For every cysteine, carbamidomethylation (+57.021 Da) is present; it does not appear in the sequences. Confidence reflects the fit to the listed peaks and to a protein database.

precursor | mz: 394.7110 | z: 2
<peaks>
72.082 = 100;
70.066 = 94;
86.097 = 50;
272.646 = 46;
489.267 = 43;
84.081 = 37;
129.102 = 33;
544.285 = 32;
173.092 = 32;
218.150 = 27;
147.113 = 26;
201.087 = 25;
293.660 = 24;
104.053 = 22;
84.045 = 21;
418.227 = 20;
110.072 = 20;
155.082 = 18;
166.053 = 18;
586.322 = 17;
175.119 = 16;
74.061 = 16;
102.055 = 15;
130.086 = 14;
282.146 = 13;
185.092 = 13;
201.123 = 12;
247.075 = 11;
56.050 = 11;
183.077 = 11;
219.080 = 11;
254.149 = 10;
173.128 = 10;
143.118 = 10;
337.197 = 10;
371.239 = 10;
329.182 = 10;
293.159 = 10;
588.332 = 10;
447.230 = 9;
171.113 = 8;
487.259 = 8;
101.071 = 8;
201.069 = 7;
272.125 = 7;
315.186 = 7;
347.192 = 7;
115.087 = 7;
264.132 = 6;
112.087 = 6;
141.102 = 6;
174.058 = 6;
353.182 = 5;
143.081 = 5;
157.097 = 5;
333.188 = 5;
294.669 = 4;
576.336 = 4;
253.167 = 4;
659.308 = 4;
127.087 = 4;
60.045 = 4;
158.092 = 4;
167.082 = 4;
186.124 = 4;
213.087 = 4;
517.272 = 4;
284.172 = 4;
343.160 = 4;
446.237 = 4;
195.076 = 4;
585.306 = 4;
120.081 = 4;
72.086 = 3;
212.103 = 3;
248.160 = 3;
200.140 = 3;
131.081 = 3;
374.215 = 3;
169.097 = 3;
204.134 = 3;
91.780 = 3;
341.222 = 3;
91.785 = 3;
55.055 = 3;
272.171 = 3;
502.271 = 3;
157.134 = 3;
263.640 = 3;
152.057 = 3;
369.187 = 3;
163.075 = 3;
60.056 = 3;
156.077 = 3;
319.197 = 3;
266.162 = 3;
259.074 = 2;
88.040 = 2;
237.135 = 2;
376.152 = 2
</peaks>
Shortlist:
- EAVAAEAK, probability 0.99
Molecular formula: C33H57N9O13; Error: -0.2 ppm; Intensity explained: 40%; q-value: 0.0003; Protein match: High mobility group nucleosome-binding domain-containing protein 5 (Hmgn5, Q9JL35); Position in protein: 114-121; Organism: Mus musculus; Measured neutral mass: 787.407 Da
Identified fragments: 147.11 [y1] | 218.15 [y2] | 347.19 [y3] | 418.23 [y4] | 489.27 [y5] | 588.33 [y6] | 294.67 [y6++] | 201.09 [b2] | 129.10 [y1-H2O] | 130.09 [y1-NH3] | 200.14 [y2-H2O] | 201.12 [y2-NH3] | 329.18 [y3-H2O] | 183.08 [b2-H2O] | 282.15 [b3-H2O] | 353.18 [b4-H2O] | 102.06 [a1] | 173.09 [a2] | 272.13 [internal AAE] | 343.16 [internal AAEA] | 72.08 [immonium V] | 84.05 [immonium E-H2O] | 84.08 [immonium K-NH3]
Probably mixed in: MDPNTGR/2 at m/z 395.68, with 175.12 [y1] | 247.08 [b2] | 333.19 [y3] | 447.23 [y4] | 544.29 [y5] | 659.31 [y6]

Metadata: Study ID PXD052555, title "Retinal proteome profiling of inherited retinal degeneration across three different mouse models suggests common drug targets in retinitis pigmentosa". The sample derives from Mus musculus. Conditions of this sample: material: retina; genotype: Pde6b rd10 homozygous; health: retinitis pigmentosa model; time: postnatal day 38; setting: dark rearing to postnatal day 28, then cyclic light rearing for 9 days; sex: male. Digested with trypsin. The instrument in this experiment was Q Exactive; ions were fragmented by HCD.